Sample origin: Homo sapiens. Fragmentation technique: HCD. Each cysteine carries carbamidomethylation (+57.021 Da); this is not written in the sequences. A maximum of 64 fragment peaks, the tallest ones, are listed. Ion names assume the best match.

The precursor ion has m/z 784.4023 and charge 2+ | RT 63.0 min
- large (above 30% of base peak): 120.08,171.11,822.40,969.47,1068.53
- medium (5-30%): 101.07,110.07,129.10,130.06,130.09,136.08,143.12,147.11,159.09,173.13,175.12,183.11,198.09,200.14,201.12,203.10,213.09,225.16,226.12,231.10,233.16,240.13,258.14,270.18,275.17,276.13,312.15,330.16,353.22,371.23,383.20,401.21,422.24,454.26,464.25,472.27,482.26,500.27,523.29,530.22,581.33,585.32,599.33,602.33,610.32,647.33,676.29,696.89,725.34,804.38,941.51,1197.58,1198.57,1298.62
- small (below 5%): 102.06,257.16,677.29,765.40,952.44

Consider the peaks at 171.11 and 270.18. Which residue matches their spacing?
The observed gap, 99.07, agrees with the residue mass of valine (V), 99.07.

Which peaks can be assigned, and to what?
{"822.40": "y(7)", "969.47": "y(8)", "171.11": "b(2)", "120.08": "Imm-F", "1068.53": "y(9)", "129.10": "y(1)-H2O", "270.18": "b(3)", "231.10": "internal TE", "330.16": "internal VTE", "143.12": "a(2)", "1298.62": "y(11)", "610.32": "y(5)", "482.26": "b(5)-H2O", "201.12": "internal VT", "353.22": "b(4)-H2O", "1197.58": "y(10)", "147.11": "y(1)", "312.15": "internal VTE-H2O", "500.27": "b(5)", "371.23": "b(4)", "258.14": "y(2)-NH3", "422.24": "y(3)", "183.11": "internal VT-H2O", "101.07": "Imm-Q", "581.33": "b(6)-H2O", "173.13": "internal VT-CO", "130.09": "y(1)-NH3", "804.38": "y(7)-H2O", "725.34": "y(6)", "523.29": "y(4)", "276.13": "internal FQ", "213.09": "internal PD", "203.10": "internal TE-CO", "599.33": "b(6)", "676.29": "internal PDSTFQ", "275.17": "y(2)", "472.27": "a(5)", "952.44": "y(8)-NH3", "257.16": "y(2)-H2O", "102.06": "Imm-E"}

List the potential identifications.
GLVTEVFPDSTFQK
Confidence: confident

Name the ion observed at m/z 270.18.
The peak at m/z 270.18 is the ion b(3), which here means the first 3 residues (GLV), charge 1+.

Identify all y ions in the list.
y1, y2, y3, y4, y5, y6, y7, y8, y9, y10 and y11.

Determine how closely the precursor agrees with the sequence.
Referenced to the computed m/z of 784.4038, the error is -1.9 ppm.

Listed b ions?
b2, b3, b4, b5 and b6.